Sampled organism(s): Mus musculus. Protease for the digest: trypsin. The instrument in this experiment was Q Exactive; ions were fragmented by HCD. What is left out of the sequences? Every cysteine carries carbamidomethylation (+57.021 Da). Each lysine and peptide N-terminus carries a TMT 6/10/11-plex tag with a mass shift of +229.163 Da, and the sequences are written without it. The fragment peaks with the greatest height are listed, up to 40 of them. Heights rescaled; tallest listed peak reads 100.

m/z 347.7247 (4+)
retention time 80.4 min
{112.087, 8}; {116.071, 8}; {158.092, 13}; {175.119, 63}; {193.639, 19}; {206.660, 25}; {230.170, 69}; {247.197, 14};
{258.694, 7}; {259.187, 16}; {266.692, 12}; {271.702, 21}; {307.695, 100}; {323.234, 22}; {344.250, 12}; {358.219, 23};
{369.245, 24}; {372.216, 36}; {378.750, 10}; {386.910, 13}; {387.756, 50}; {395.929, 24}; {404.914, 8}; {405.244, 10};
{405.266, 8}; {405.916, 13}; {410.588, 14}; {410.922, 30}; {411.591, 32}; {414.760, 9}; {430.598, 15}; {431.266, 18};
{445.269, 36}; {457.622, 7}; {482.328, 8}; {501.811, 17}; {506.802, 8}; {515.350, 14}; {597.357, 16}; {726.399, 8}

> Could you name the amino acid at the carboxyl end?
The residue is arginine (R).

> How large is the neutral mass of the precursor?
1386.870 Da; that is (m/z − 1.00728) times 4.

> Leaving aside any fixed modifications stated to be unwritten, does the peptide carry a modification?
No, none.

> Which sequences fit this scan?
RLDELKR
Match confidence: 0.99
Other contenders: none

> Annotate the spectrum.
{"112.087": "imm R-NH3", "158.092": "y1-NH3", "175.119": "y1", "193.639": "b1(2+)", "230.170": "whole tag", "266.692": "y2(2+)", "307.695": "b3(2+)", "323.234": "y3(2+)", "372.216": "b4(2+)", "378.750": "y4-H2O(2+)", "387.756": "y4(2+)", "445.269": "y5(2+)", "482.328": "b2-NH3", "501.811": "y6(2+)", "515.350": "y2-NH3", "597.357": "b3-NH3", "726.399": "b4-NH3"}

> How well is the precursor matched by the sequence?
The m/z should be 347.7251 in theory, so the error is -1.1 ppm.

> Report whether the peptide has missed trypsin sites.
The enzyme failed to cut after R1 and K6, giving a count of 2.